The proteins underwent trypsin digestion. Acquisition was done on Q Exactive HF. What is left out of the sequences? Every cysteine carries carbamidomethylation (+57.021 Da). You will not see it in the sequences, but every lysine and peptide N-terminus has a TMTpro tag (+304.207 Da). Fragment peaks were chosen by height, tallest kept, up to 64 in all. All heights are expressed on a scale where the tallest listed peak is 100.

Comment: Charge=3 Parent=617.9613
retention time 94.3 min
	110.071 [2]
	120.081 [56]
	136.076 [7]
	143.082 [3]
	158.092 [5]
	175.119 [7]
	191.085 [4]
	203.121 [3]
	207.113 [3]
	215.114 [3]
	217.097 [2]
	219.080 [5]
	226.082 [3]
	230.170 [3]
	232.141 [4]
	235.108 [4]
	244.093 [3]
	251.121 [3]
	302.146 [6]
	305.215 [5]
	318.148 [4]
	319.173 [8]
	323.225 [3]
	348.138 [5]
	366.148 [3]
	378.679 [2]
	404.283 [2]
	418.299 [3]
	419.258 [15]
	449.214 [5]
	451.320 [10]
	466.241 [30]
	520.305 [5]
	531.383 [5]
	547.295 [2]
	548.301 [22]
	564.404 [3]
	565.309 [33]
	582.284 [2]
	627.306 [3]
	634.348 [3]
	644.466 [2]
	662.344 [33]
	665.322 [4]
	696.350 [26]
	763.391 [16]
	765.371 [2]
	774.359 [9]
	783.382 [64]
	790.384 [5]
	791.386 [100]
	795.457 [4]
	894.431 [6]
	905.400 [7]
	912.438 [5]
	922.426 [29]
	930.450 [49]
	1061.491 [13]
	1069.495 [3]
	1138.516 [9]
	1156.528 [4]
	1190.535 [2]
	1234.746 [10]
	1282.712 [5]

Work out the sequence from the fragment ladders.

Precursor (3+) at m/z 617.9613: neutral mass 1850.862 Da.

The y series is read from the C-terminus and starts from water plus a proton (19.018):
y1 175.119: +156.101 = R
y2 232.141: +57.022 = G
y3 319.173: +87.032 = S
y4 466.241: +147.068 = F
y5 565.309: +99.068 = V
y6 696.350: +131.041 = M
y7 783.382: +87.032 = S
y8 930.450: +147.068 = F
y9 1061.491: +131.041 = M
y10 1190.535: +129.044 = E
Beyond the last y ion, up to the whole peptide (MH+): 661.33 = a gap, left open

b-ion series, N-terminus onward, starting at 1.007 (a proton):
b1 419.258: +418.251 = N with the terminal +304.21
b2 548.301: +129.043 = E
b3 662.344: +114.043 = N
b4 791.386: +129.042 = E
b5 922.426: +131.040 = M
b6 1069.495: +147.069 = F
b7 1156.528: +87.033 = S

Peptide matched to the spectrum: NENEMFSMVFSGR, computed mass 1850.862 Da.

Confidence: very strong, 99%
Labelled peaks: 791.39: b4, 783.38: y7, 120.08: immonium F, 930.45: y8, 565.31: y5, 662.34: b3, 466.24: y4, 922.43: b5, 696.35: y6, 548.30: b2, 763.39: a4, 419.26: b1, 1061.49: y9, 774.36: b4-NH3, 1138.52: b7-H2O, 319.17: y3, 175.12: y1, 905.40: b5-NH3, 302.15: y3-NH3, 894.43: a5, 912.44: y8-H2O, 449.21: y4-NH3, 158.09: y1-NH3, 219.08: int(SM), 348.14: int(MFS-H2O), 520.31: a2, 305.22: tag ion, 1156.53: b7, 232.14: y2, 235.11: int(FS), 191.09: int(SM-CO), 318.15: int(SMV), 226.08: int(EN-H2O), 207.11: int(FS-CO), 244.09: int(EN), 215.11: y2-NH3, 366.15: int(MFS), 634.35: a3, 1069.50: b6, 765.37: y7-H2O, 217.10: int(FS-H2O), 1190.54: y10, 547.30: y5-H2O